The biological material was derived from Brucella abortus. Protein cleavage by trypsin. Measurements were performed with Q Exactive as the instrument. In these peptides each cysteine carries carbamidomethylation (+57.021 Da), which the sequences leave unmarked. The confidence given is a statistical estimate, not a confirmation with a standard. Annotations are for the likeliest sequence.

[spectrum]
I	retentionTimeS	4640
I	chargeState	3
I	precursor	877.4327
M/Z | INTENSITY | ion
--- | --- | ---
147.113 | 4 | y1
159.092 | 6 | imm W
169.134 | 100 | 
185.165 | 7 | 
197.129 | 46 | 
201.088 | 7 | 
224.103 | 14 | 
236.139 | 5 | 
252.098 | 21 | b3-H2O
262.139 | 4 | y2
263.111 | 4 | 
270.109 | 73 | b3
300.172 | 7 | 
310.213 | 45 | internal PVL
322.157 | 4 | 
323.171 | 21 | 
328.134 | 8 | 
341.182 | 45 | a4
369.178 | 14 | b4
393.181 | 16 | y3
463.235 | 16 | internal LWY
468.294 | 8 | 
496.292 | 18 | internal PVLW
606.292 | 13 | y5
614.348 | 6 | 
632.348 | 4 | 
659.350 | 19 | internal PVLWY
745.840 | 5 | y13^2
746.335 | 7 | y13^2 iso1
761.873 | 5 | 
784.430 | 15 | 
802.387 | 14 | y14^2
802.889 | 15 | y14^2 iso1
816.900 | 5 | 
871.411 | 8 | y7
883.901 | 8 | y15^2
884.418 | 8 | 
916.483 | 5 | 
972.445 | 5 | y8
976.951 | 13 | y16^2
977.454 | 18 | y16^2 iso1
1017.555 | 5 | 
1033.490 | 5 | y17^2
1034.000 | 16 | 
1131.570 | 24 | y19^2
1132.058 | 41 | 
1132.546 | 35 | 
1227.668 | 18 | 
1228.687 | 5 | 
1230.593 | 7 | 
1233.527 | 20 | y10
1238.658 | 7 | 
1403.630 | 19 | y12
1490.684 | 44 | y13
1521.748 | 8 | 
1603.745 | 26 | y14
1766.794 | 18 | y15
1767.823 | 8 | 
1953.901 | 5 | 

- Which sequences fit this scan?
    DGPVPVLWYLSGLTCTHQNVMDK [0.99]

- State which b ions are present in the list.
  b3 and b4.